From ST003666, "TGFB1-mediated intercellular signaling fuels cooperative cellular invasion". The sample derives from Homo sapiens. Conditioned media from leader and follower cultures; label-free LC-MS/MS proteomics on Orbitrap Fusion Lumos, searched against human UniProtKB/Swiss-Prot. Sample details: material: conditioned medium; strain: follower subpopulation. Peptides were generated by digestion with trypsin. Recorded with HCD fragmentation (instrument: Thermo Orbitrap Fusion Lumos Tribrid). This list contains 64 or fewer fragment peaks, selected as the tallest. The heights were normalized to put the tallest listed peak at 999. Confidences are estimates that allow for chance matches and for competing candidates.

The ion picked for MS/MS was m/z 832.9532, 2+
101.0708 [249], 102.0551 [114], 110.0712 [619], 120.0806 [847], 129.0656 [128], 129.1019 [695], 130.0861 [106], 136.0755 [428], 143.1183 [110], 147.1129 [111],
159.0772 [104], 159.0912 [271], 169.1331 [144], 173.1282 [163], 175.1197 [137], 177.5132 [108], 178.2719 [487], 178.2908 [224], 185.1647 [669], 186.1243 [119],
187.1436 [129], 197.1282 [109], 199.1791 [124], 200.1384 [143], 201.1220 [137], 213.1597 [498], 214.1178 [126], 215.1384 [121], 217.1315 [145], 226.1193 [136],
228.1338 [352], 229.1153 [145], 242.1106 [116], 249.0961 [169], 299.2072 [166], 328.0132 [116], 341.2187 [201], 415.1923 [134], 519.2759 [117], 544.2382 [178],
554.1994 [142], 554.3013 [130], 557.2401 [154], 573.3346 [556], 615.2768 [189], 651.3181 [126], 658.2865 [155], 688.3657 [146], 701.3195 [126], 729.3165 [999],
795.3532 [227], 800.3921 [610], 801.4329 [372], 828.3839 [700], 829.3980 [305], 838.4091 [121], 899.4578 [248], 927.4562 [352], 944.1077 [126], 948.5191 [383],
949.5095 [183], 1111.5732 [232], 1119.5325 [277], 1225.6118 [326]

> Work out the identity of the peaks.
102.06 imm(E); 120.08 imm(F); 136.08 imm(Y); 175.12 y_1; 185.16 a_2; 213.16 b_2; 228.13 VAG internal; 341.22 b_4; 573.33 y_5; 688.37 y_6; 801.43 y_7; 948.52 y_8; 1111.57 y_9; 1225.61 y_10

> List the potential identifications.
IVAGVNYFLDVELGR (99%)

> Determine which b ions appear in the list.
b2 and b4.

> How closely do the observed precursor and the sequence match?
The theoretical value, m/z 832.9540, yields a relative error of -0.9 ppm.

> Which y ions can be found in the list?
y1, y5, y6, y7, y8, y9 and y10.

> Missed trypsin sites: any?
Zero missed sites.